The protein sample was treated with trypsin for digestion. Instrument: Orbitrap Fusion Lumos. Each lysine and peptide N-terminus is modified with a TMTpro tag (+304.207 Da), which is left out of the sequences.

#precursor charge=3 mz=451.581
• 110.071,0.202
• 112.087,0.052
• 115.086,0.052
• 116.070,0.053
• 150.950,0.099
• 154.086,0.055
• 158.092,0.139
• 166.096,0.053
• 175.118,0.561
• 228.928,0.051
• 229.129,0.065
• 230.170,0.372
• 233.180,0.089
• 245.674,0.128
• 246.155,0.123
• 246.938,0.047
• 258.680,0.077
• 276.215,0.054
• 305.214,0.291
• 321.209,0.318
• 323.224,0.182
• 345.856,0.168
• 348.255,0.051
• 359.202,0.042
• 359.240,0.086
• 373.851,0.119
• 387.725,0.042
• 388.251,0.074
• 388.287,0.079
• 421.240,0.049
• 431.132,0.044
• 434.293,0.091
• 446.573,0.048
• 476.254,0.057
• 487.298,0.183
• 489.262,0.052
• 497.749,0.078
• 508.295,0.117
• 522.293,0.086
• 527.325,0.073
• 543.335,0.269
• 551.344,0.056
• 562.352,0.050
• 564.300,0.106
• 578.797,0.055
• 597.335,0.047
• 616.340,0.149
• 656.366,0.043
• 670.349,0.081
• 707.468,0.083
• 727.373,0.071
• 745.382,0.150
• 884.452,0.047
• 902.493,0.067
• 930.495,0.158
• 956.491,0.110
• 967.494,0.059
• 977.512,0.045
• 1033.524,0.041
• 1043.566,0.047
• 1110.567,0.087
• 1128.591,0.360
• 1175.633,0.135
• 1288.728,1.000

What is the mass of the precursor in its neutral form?
Applying (m/z − 1.00728) × 3 yields 1351.721 Da.

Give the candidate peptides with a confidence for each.
M(ox)REEQLAR (almost certain)

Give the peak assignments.
112.09 R-NH3 immonium, 158.09 y1-NH3, 175.12 y1, 229.13 y2-NH3, 246.16 y2, 305.21 cleaved tag, 359.24 y3, 487.30 y4, 497.75 b5++, 616.34 y5, 727.37 y6-H2O, 745.38 y6, 884.45 y7-NH3, 930.50 b5-CH4SO

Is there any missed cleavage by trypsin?
1: after R2.

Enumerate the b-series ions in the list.
b5.

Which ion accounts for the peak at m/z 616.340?
The peak at m/z 616.340 is assigned to y5, which represents the last 5 residues (EQLAR), charge 1+.